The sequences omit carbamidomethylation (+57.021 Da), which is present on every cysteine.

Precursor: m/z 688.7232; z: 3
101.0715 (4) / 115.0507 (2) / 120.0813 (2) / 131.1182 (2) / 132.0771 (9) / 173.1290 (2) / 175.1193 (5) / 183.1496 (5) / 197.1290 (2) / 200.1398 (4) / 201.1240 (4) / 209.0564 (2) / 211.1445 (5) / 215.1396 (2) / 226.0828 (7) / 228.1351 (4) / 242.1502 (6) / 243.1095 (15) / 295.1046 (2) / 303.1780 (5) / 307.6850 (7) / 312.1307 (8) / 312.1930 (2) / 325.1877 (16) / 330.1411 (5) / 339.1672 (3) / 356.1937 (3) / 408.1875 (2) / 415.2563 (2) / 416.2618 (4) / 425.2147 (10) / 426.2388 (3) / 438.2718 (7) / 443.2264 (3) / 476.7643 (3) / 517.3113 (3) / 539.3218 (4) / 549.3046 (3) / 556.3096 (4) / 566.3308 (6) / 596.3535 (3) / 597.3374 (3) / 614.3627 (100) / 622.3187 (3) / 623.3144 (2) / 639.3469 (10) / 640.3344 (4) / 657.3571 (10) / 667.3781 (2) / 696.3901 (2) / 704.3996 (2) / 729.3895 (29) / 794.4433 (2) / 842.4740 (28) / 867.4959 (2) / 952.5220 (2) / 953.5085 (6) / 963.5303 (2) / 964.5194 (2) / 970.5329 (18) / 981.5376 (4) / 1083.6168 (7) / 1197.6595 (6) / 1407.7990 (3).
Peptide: NQSLLTPLNLQIDPTIQR (prob. 99%)
Modified residues: none; Molecular formula: C90H154N26O29; Calculated mass: 2063.1375 Da; Error: +5.0 ppm; Explained intensity: 89%; Protein: Keratin, type II cytoskeletal 6A (KRT6A, P02538); Position in protein: 141-158; Species: Homo sapiens; Measured neutral mass: 2063.148 Da; Stretches of unproven order: N1-Q2, P7-L8
Peak annotations: 101.0715 (immonium Q), 173.1290 (SL-CO internal), 175.1193 (y1), 183.1496 (PL-CO internal), 197.1290 (LT-H2O internal), 200.1398 (LN-CO internal), 201.1240 (SL internal), 211.1445 (PL internal), 215.1396 (LT internal), 226.0828 (b2-NH3), 228.1351 (LN internal), 242.1502 (LQ internal), 243.1095 (b2), 303.1780 (y2), 307.6850 (y5²⁺), 312.1307 (b3-H2O), 312.1930 (LTP internal), 325.1877 (PLN internal), 330.1411 (b3), 356.1937 (y6-H2O²⁺), 415.2563 (SLLT internal), 416.2618 (y3), 425.2147 (b4-H2O), 438.2718 (PLNL internal), 443.2264 (b4), 476.7643 (y8-H2O²⁺), 517.3113 (y4), 556.3096 (b5), 566.3308 (PLNLQ internal), 596.3535 (y5-H2O), 597.3374 (y5-NH3), 614.3627 (y5), 639.3469 (b6-H2O), 640.3344 (b6-NH3), 657.3571 (b6), 704.3996 (y12²⁺), 729.3895 (y6), 842.4740 (y7), 867.4959 (b8), 952.5220 (y8-H2O), 953.5085 (y8-NH3), 963.5303 (b9-H2O), 964.5194 (b9-NH3), 970.5329 (y8), 981.5376 (b9), 1083.6168 (y9), 1197.6595 (y10), 1407.7990 (y12)

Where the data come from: The sample material stems from Homo sapiens. Conditions of this sample: material: stimulated saliva; extract: LysC and trypsin digest; method: nano-LC C18 reversed phase, Q Exactive HF, top12 DDA HCD. Ions fragmented via HCD.